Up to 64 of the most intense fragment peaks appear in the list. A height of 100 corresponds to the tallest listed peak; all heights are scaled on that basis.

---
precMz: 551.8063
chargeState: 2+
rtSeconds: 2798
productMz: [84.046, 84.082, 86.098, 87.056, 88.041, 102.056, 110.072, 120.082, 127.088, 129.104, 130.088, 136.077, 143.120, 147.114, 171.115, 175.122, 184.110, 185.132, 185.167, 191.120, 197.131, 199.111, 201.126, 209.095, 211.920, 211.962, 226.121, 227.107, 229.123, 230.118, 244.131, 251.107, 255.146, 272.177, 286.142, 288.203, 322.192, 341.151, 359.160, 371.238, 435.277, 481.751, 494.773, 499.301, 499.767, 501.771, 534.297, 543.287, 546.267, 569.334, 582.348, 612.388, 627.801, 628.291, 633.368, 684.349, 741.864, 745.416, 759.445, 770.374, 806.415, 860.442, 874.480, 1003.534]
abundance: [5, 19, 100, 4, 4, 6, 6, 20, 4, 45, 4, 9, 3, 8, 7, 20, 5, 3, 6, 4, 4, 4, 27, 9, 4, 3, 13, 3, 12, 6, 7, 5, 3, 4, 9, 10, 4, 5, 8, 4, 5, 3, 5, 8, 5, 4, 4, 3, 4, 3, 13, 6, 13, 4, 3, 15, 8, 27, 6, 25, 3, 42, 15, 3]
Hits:
* VEDFIQVPR, firm
Mods: none; Precursor mass error: +14.7 ppm; From protein: RNA-binding protein FXR1 (FXR1, P51114); Location: 282-290; Protein's organism: Homo sapiens; Precursor neutral mass: 1101.598 Da; Residues the ladder does not order: none
Interpreted peaks: 84.046 is imm. E-H2O, 86.098 is imm. L/I, 88.041 is imm. D, 102.056 is imm. E, 120.082 is imm. F, 175.122 is y1, 201.126 is a2, 229.123 is b2, 255.146 is y2-NH3, 272.177 is y2, 371.238 is y3, 499.301 is y4, 543.287 is precursor-NH3^2, 612.388 is y5, 759.445 is y6, 874.480 is y7, 1003.534 is y8

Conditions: The biological material was derived from Homo sapiens. Recorded for this sample: strain: HK-2; material: cells. Digestion was done with trypsin. The mass spectrometer used was Q Exactive, with HCD as the fragmentation method.